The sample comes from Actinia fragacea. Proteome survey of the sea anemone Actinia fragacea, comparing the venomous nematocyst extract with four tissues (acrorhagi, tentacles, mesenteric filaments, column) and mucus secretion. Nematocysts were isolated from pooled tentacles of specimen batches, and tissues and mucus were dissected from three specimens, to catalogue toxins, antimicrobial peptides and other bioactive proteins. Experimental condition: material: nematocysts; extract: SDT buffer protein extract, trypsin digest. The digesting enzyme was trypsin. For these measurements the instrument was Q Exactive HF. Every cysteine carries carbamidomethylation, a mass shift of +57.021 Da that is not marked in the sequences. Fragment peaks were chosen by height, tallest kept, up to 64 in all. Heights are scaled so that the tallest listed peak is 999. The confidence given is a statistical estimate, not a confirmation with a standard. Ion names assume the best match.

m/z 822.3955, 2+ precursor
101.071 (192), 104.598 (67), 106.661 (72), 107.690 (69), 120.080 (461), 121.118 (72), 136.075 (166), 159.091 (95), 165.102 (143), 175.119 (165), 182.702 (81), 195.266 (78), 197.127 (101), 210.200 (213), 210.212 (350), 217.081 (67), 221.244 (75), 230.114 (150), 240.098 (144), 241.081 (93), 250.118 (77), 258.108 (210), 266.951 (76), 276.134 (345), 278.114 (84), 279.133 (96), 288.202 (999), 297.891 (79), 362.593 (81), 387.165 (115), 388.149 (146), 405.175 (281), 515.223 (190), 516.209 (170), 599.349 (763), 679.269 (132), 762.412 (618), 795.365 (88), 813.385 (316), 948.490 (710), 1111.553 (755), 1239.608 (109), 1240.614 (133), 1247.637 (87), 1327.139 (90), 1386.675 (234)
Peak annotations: a1 at 101.071 | immonium F at 120.080 | immonium Y at 136.075 | immonium W at 159.091 | y1 at 175.119 | internal-PV at 197.127 | a2 at 230.114 | b2-H2O at 240.098 | b2-NH3 at 241.081 | b2 at 258.108 | internal-FQ at 276.134 | y2 at 288.202 | b3-H2O at 387.165 | b3-NH3 at 388.149 | b3 at 405.175 | b4-H2O at 515.223 | b4-NH3 at 516.209 | y5 at 599.349 | b5-NH3 at 679.269 | y6 at 762.412 | p-H2O²⁺ at 813.385 | y7 at 948.490 | y8 at 1111.553 | y9 at 1239.608 | y9 M+1 at 1240.614 | y10 at 1386.675
Peptide: QEFQYWYPVDLR
Probability correct: 99%
Modified residues: none
Formula: C79H106N18O21
Bond coverage: 8 of 11
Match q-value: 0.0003
Protein match: leucine--tRNA ligase (LOC116308801, A0A6P8J5Z7)
Order taken from the database: Q1-E2, P8-D10